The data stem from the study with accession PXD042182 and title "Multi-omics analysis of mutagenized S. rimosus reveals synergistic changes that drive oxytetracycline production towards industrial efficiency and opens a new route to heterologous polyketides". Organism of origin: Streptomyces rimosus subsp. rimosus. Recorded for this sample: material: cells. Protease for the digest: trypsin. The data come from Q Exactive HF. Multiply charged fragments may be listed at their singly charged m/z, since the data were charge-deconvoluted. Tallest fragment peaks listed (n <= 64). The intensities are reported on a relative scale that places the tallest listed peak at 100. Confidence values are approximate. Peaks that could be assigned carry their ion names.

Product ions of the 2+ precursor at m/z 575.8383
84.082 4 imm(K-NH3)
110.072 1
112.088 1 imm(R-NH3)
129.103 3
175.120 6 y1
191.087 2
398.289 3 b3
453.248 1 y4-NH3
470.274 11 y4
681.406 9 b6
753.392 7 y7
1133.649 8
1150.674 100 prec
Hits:
1. KLRPGEPPTR (prob. 0.90)
Calculated monoisotopic mass: 1149.6618 Da; Share of listed intensity explained: 91%; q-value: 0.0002; Source protein: DNA-directed RNA polymerase subunit beta (rpoB, A0ABY3Z409); Protein positions: 268-277; Organism: Streptomyces rimosus; Neutral mass: 1149.662 Da